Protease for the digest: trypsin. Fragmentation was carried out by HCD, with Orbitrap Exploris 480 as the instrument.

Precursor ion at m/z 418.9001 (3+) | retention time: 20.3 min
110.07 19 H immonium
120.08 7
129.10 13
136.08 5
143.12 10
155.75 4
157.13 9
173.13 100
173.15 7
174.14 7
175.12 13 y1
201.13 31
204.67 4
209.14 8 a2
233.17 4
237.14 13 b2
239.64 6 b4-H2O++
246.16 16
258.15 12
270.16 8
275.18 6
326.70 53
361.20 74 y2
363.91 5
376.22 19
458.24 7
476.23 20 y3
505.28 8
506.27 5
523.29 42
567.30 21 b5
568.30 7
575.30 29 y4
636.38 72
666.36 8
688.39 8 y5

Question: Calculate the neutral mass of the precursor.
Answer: Taking the proton mass 1.00728 off the m/z and then multiplying by 3 gives 1253.678 Da.

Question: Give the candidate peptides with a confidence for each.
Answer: HVKMAIVDWR
Conf.: very high

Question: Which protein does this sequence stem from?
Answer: L-threonine dehydrogenase (C3Y92_00550, A0A4P6HFU0, Solidesulfovibrio carbinolicus), residues 162 to 171.

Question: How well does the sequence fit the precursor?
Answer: The error is +6.5 ppm, given a calculated m/z of 418.8974.